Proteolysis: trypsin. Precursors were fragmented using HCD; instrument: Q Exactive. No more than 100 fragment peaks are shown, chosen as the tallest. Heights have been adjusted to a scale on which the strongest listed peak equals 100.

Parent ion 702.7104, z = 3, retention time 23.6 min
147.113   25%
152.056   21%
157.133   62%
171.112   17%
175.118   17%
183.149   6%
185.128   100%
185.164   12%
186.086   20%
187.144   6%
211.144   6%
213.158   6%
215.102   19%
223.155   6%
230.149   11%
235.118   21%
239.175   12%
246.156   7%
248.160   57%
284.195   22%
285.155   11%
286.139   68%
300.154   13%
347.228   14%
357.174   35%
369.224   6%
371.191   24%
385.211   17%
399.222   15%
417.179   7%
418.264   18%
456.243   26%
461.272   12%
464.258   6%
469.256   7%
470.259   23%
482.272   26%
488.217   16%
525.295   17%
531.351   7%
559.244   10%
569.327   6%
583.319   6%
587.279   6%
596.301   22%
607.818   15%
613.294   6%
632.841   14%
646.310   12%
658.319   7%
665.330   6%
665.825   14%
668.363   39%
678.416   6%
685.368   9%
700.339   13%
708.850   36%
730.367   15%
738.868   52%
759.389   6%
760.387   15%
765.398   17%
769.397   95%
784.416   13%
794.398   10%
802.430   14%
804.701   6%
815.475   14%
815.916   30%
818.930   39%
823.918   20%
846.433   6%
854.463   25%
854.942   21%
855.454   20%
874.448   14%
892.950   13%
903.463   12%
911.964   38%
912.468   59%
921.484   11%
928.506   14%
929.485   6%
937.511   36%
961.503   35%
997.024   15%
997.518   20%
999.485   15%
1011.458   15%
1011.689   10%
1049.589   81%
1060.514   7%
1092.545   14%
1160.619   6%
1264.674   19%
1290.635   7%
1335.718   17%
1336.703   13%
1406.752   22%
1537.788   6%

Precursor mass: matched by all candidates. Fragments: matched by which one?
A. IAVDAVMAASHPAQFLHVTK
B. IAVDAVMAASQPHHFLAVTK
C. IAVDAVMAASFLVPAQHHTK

Answer: B

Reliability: firm, 99%
Matched peaks: y1 147.11, a2 157.13, int. AV 171.11, b2 185.13, int. VD 215.10, y2-H2O 230.15, int. PH 235.12, y2 248.16, b3 284.20, int. AVD 286.14, y3 347.23, int. AVDA 357.17, b4 399.22, int. DAVM 417.18, y4 418.26, int. HFLA 469.26, b5 470.26, y9^2 525.30, y5 531.35, b6 569.33, y11^2 632.84, y12^2 668.36, y6 678.42, y14-H2O^2 760.39, y14^2 769.40, y7 815.48, y15^2 818.93, y17^2 911.96, y17^2 iso1 912.47, y18^2 961.50, y19^2 997.02, y19^2 iso1 997.52, y9 1049.59, y10-NH3 1160.62, y11 1264.67, y12 1335.72, y13 1406.75, y14 1537.79